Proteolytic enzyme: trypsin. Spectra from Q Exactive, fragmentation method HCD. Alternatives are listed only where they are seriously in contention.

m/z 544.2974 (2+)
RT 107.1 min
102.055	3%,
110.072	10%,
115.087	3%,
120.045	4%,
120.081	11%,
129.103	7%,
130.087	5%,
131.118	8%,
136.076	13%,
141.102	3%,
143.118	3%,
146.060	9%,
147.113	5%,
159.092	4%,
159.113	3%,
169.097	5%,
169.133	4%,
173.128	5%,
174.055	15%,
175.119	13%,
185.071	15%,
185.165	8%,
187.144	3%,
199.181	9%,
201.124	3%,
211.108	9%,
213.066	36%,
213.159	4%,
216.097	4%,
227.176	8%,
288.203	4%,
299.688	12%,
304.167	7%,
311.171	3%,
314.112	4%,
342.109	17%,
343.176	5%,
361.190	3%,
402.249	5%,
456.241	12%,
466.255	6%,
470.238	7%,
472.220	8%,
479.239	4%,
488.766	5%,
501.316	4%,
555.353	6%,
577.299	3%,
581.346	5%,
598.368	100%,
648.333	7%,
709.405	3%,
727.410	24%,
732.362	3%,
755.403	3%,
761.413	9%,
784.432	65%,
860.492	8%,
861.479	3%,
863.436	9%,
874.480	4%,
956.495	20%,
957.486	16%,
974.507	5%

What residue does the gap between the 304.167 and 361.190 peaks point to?
gap=57.023; residue=glycine (G); residue mass=57.021

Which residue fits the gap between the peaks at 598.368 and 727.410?
It works out to 129.042, which fits glutamate (E) (residue mass 129.043).

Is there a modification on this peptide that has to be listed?
Yes, the peptide has oxidation to kynurenine on W2.

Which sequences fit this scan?
LW[Trp->Kynurenin]GEPVNLR
Match confidence: very likely

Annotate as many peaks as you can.
598.368 is y5+; 784.432 is y7+; 727.410 is y6+; 956.495 is y8-H2O+; 957.486 is y8-NH3+; 175.119 is y1+; 299.688 is y5++; 472.220 is b4-H2O+; 304.167 is b2+; 343.176 is b3-H2O+; 402.249 is y3+; 581.346 is y5-NH3+; 974.507 is y8+; 288.203 is y2+; 479.239 is y8-NH3++; 159.092 is imm W; 501.316 is y4+; 709.405 is y6-H2O+; 311.171 is PVN internal; 361.190 is b3+; 102.055 is imm E

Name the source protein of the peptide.
Ubiquitin carboxyl-terminal hydrolase 9X (USP9X, Q93008, Homo sapiens), residues 1673 to 1681 (shared; other genes: 13).